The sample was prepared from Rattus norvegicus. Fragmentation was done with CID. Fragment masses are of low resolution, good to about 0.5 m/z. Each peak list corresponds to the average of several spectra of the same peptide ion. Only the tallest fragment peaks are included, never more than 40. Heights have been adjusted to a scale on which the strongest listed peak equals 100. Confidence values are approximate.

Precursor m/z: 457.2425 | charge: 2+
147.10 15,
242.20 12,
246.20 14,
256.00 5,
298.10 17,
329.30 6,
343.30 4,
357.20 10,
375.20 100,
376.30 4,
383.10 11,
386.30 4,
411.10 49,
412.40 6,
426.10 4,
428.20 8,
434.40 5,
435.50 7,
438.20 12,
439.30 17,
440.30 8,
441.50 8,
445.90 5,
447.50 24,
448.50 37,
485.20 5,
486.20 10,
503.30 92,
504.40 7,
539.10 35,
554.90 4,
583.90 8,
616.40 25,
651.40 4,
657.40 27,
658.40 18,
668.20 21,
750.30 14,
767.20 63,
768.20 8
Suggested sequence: Q(pyro)WLQEVK 99%
Theoretical neutral mass: 912.4705 Da; Matched intensity: 64%; Bonds covered: 5 of 6; Protein match: Aspartate aminotransferase, mitochondrial (Got2, P00507); Organism: Rattus norvegicus
Marked peaks:
147.10 15 y1,
242.20 12 unassigned,
246.20 14 y2,
256.00 5 unassigned,
298.10 17 b2,
329.30 6 unassigned,
343.30 4 unassigned,
357.20 10 y3-H2O,
375.20 100 y3,
376.30 4 y3 isotope,
383.10 11 a3,
386.30 4 unassigned,
411.10 49 b3,
412.40 6 unassigned,
426.10 4 unassigned,
428.20 8 unassigned,
434.40 5 unassigned,
435.50 7 unassigned,
438.20 12 unassigned,
439.30 17 unassigned,
440.30 8 unassigned,
441.50 8 unassigned,
445.90 5 unassigned,
447.50 24 unassigned,
448.50 37 p-H2O^2+,
485.20 5 y4-H2O,
486.20 10 y4-NH3,
503.30 92 y4,
504.40 7 y4 isotope,
539.10 35 b4,
554.90 4 unassigned,
583.90 8 unassigned,
616.40 25 y5,
651.40 4 b5-NH3,
657.40 27 unassigned,
658.40 18 unassigned,
668.20 21 b5,
750.30 14 b6-NH3,
767.20 63 unassigned,
768.20 8 unassigned